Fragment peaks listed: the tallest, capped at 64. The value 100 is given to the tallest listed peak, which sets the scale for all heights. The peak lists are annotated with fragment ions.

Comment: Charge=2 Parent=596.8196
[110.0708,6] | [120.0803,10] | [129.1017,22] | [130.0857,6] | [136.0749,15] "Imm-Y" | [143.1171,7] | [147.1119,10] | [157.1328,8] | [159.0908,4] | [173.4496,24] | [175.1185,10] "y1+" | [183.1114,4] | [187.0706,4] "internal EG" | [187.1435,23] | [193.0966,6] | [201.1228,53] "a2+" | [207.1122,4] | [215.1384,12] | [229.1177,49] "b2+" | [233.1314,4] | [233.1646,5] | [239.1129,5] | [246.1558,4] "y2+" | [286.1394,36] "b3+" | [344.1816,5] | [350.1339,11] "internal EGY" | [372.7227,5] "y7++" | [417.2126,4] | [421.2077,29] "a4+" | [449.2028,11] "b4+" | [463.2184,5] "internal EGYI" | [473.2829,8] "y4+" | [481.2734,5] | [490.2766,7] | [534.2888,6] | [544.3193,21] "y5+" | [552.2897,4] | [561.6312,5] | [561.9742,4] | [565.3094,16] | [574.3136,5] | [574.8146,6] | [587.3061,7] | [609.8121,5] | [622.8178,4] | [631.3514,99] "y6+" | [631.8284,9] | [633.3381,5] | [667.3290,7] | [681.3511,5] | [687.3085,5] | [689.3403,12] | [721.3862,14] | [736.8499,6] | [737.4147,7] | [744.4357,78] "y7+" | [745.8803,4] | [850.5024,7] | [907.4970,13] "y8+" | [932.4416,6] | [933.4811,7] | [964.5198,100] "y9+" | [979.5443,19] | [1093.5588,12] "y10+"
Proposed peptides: {"VEGYISANLAR": 0.70, "VEGYISANIAR": 0.30}
Mass alone cannot separate the I and L versions.
Precursor neutral mass: 1191.625 Da
Further peaks fit a co-eluting peptide: TIELYKDALK (2+), giving y1+ 147.1119; b2+ 215.1384; b3+ 344.1816; y6+ 737.4147; y7+ 850.5024; y8+ 979.5443

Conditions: Cleaved with trypsin. What were the spectra measured on? Orbitrap Fusion.